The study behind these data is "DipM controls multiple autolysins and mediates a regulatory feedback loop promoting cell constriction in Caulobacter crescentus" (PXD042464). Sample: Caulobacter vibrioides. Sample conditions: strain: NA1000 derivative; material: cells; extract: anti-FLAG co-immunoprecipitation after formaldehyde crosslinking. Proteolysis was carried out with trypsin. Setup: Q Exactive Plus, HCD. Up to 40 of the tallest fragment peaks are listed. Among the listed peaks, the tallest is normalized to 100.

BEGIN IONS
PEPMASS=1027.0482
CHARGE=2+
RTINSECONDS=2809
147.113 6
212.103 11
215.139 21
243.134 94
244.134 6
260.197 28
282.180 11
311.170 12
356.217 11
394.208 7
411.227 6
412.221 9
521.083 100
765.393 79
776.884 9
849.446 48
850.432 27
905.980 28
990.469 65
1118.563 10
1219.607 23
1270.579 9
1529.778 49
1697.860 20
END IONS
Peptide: IELPAPNVTKPC(+57.02)FGGPDLK
ID confidence: 90%
PTMs: carbamidomethylation on C12 | Calculated monoisotopic mass: 2052.0714 Da | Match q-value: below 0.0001 | Precursor neutral mass: 2052.082 Da | Order taken from the database: I1-E2, P4-A5, P6-V8, P11-D17
Fragment ions: y1 (147.113), internal-PN (212.103), a2 (215.139), b2 (243.134), y2 (260.197), internal-LPA (282.180), internal-PNV (311.170), b3 (356.217), internal-PNVT (412.221), y14++ (765.393), y17++ (905.980), y9 (990.469), y10 (1118.563), y11 (1219.607), y14 (1529.778), y16 (1697.860)